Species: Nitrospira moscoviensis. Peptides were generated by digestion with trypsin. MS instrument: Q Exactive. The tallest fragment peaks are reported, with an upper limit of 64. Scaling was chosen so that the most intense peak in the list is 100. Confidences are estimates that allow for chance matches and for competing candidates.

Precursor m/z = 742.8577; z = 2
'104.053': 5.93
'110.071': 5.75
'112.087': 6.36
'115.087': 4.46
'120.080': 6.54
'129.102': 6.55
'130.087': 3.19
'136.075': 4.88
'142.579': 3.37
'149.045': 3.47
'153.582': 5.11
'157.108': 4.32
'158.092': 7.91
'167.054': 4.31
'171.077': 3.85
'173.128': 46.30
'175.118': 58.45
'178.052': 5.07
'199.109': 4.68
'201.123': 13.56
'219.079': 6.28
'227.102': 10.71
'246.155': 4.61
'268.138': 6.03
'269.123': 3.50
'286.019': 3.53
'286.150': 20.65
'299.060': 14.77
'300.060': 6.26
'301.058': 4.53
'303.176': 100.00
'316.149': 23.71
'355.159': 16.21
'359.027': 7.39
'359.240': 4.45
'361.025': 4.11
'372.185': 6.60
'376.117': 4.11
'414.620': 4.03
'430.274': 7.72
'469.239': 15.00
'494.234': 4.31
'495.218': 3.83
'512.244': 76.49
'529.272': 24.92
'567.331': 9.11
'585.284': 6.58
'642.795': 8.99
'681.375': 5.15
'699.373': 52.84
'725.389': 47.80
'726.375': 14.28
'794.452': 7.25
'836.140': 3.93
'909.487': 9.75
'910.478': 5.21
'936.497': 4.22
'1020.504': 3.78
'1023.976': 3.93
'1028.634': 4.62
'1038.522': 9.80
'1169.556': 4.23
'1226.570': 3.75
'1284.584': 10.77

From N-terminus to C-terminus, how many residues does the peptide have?
Number of residues: 13.

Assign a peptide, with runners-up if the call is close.
SIDMEDLNHALAR
ID confidence: 0.99

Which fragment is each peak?
  175.118 y1
  173.128 a2
  316.149 b3
  201.123 b2
  1284.584 y11
  1038.522 y9
  909.487 y8
  567.331 y5
  642.795 y11^2
  158.092 y1-NH3
  430.274 y4
  794.452 y7
  585.284 y10^2
  112.087 imm(R-NH3)
  104.053 imm(M)
  110.071 imm(H)
  681.375 y6
  246.155 y2
  359.240 y3
  157.108 y1-H2O
  1169.556 y10
  376.117 internal-DME
  1020.504 y9-H2O